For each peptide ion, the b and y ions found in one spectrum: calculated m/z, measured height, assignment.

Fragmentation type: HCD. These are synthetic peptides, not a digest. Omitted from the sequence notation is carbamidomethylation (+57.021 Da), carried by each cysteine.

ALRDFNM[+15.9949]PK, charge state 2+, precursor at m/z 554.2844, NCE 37
    147.113   277 (y1)
    185.128   80 (b2)
    244.166   1000 (y2)
    341.230   87 (b3)
    359.188   95 (b6^2+)
    391.201   44 (y3)
    432.705   51 (b7^2+)
    456.257   204 (b4)
    603.325   121 (b5)
    652.312   34 (y5)
    717.368   1000 (b6)
    767.339   56 (y6)
    864.403   198 (b7)

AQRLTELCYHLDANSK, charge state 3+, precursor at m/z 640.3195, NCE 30
    147.113   441 (y1)
    200.103   126 (b2)
    234.145   410 (y2)
    348.188   39 (y3)
    350.193   48 (b6^2+)
    356.204   52 (b3)
    392.701   586 (y7^2+)
    406.735   58 (b7^2+)
    419.225   394 (y4)
    474.233   302 (y8^2+)
    486.750   65 (b8^2+)
    534.252   519 (y5)
    554.248   243 (y9^2+)
    568.282   47 (b9^2+)
    570.336   33 (b5)
    610.790   282 (y10^2+)
    636.811   981 (b10^2+)
    647.336   1000 (y6)
    675.311   54 (y11^2+)
    693.353   288 (b11^2+)
    699.378   624 (b6)
    750.867   954 (b12^2+)
    782.377   65 (y13^2+)
    784.395   634 (y7)
    786.385   543 (b13^2+)
    812.462   566 (b7)
    843.407   842 (b14^2+)
    860.428   55 (y14^2+)
    886.923   441 (b15^2+)
    947.458   293 (y8)
    972.493   542 (b8)
    1135.556   702 (b9)
    1272.615   44 (b10)

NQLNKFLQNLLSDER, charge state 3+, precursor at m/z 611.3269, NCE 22
    175.119   9 (y1)
    243.109   362 (b2)
    304.162   86 (y2)
    310.156   11 (y5^2+)
    356.193   102 (b3)
    366.698   23 (y6^2+)
    419.188   62 (y3)
    423.719   50 (y7^2+)
    429.745   29 (b7^2+)
    470.236   28 (b4)
    487.749   102 (y8^2+)
    493.775   144 (b8^2+)
    506.221   560 (y4)
    544.291   32 (y9^2+)
    550.796   325 (b9^2+)
    598.331   46 (b5)
    607.338   610 (b10^2+)
    617.825   8 (y10^2+)
    619.305   1000 (y5)
    663.880   135 (b11^2+)
    681.872   40 (y11^2+)
    707.396   28 (b12^2+)
    732.389   129 (y6)
    738.894   326 (y12^2+)
    745.399   65 (b6)
    764.910   23 (b13^2+)
    795.436   915 (y13^2+)
    846.432   252 (y7)
    858.483   120 (b7)
    859.465   45 (y14^2+)
    974.490   66 (y8)
    986.542   65 (b8)
    1100.585   35 (b9)

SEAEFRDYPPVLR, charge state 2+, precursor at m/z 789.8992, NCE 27
    175.119   350 (y1)
    217.082   60 (b2)
    288.119   20 (b3)
    288.203   46 (y2)
    417.162   15 (b4)
    484.324   21 (y4)
    548.241   28 (b9^2+)
    581.377   270 (y5)
    581.822   643 (y9^2+)
    596.767   52 (b10^2+)
    646.301   22 (b11^2+)
    681.862   1000 (y11^2+)
    720.331   28 (b6)
    744.440   964 (y6)
    835.358   861 (b7)
    859.467   123 (y7)
    998.421   163 (b8)
    1291.595   111 (b11)
    1404.679   198 (b12)

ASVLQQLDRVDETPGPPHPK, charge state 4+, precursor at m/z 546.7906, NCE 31
    147.113   55 (y1)
    159.076   206 (b2)
    244.166   406 (y2)
    258.145   130 (b3)
    288.169   188 (y5^2+)
    365.206   914 (y7^2+)
    371.229   94 (b4)
    381.224   57 (y3)
    415.730   59 (y8^2+)
    478.277   153 (y4)
    499.287   13 (b5)
    506.283   59 (b9^2+)
    575.330   466 (y5)
    587.299   15 (y11^2+)
    605.311   17 (y16^3+)
    613.330   59 (b11^2+)
    627.346   57 (b6)
    632.352   426 (y6)
    643.006   15 (y17^3+)
    665.349   51 (y12^2+)
    677.852   40 (b12^2+)
    722.863   141 (y13^2+)
    728.376   72 (b13^2+)
    729.404   1000 (y7)
    779.405   204 (y14^2+)
    830.452   48 (y8)
    843.434   475 (y15^2+)
    907.463   162 (y16^2+)
    959.495   39 (y9)
    964.005   64 (y17^2+)
    1074.521   16 (y10)
    1110.627   13 (b10)
    1354.696   17 (b12)

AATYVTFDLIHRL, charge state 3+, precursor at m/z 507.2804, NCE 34
    132.102   197 (y1)
    143.081   416 (b2)
    213.135   82 (y3^2+)
    244.129   189 (b3)
    269.677   75 (y4^2+)
    288.203   252 (y2)
    326.219   94 (y5^2+)
    383.732   112 (y6^2+)
    425.262   1000 (y3)
    457.266   215 (y7^2+)
    507.790   436 (y8^2+)
    538.346   706 (y4)
    557.324   305 (y9^2+)
    638.856   56 (y10^2+)
    651.430   538 (y5)
    689.380   39 (y11^2+)
    766.457   834 (y6)
    913.525   576 (y7)
    1014.573   799 (y8)
    1113.641   292 (y9)
    1276.705   28 (y10)

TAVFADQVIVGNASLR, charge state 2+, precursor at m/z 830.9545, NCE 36
    173.092   699 (b2)
    175.119   604 (y1)
    272.160   460 (b3)
    617.337   679 (y6)
    716.405   495 (y7)
    829.489   1000 (y8)
    928.557   375 (y9)
    1056.616   487 (y10)
    1171.643   416 (y11)
    1242.680   731 (y12)
    1389.749   301 (y13)

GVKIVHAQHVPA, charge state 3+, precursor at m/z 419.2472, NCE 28
    157.097   27 (b2)
    187.108   1000 (y2)
    285.192   9 (b3)
    286.176   19 (y3)
    317.705   21 (b6^2+)
    353.224   5 (b7^2+)
    380.198   4 (y7^2+)
    398.276   30 (b4)
    417.253   27 (b8^2+)
    429.733   11 (y8^2+)
    485.783   506 (b9^2+)
    497.345   24 (b5)
    535.317   171 (b10^2+)
    550.322   26 (y10^2+)
    622.331   6 (y6)
    634.404   17 (b6)
    705.441   13 (b7)
    833.499   57 (b8)
    858.458   4 (y8)
    970.558   39 (b9)

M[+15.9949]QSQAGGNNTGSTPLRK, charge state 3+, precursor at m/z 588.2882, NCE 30
    147.113   104 (y1)
    276.101   390 (b2)
    351.219   69 (y6^2+)
    363.133   194 (b3)
    379.730   91 (y7^2+)
    430.253   165 (y8^2+)
    513.351   421 (y4)
    562.229   178 (b5)
    572.807   70 (y11^2+)
    601.318   819 (y12^2+)
    614.398   183 (y5)
    636.836   1000 (y13^2+)
    700.866   523 (y14^2+)
    701.430   212 (y6)
    744.382   878 (y15^2+)
    758.452   864 (y7)
    859.500   227 (y8)
    904.358   84 (b9)

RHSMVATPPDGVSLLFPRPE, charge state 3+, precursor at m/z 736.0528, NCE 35
    245.113   241 (y2)
    249.637   23 (y4^2+)
    256.624   64 (b4^2+)
    294.167   47 (b2)
    306.158   100 (b5^2+)
    323.171   53 (y5^2+)
    341.676   88 (b6^2+)
    381.199   28 (b3)
    392.200   28 (b7^2+)
    440.727   56 (b8^2+)
    498.267   828 (y4)
    512.240   222 (b4)
    575.277   96 (b11^2+)
    611.308   281 (b5)
    624.811   49 (b12^2+)
    645.336   938 (y5)
    663.856   51 (y12^2+)
    668.327   54 (b13^2+)
    682.345   372 (b6)
    712.383   449 (y13^2+)
    758.420   805 (y6)
    781.411   24 (b15^2+)
    783.393   1000 (b7)
    871.504   279 (y7)
    958.536   780 (y8)
    1057.604   68 (y9)
    1092.526   132 (b10)
    1114.625   262 (y10)
    1149.547   213 (b11)
    1229.652   149 (y11)
    1248.615   49 (b12)
    1326.705   310 (y12)
    1335.647   31 (b13)
    1423.758   55 (y13)
    1448.731   23 (b14)